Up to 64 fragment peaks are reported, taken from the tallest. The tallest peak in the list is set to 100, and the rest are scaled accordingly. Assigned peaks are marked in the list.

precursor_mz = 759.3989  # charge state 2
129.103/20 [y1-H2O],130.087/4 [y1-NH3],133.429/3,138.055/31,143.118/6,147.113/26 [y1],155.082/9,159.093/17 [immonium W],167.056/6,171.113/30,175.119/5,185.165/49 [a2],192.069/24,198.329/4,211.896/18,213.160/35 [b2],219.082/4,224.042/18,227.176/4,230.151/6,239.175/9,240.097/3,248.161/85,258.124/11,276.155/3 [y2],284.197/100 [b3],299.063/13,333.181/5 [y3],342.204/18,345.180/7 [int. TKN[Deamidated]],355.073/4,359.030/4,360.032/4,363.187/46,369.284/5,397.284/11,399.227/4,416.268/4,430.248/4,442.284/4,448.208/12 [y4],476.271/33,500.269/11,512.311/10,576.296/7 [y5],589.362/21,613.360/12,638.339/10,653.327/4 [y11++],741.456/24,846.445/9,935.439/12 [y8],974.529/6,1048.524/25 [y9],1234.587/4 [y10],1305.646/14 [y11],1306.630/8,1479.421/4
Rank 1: VIAWLEETKN[Deamidated]GEK
Estimated confidence: high
PTMs: deamidation on N10
Precursor mass error: +3.9 ppm
Bonds covered: 9 of 12
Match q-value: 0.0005
Source protein: Leucine--tRNA ligase (leuS, P36430)
Residues: 394-406
Species: Bacillus subtilis
Precursor neutral mass: 1516.783 Da

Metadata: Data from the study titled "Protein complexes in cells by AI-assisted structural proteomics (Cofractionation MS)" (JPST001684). The sample analysed here came from Bacillus subtilis subsp. subtilis str. 168. Conditions of this sample: strain: 168. Enzymatic digestion was performed using trypsin. The instrument was Q Exactive.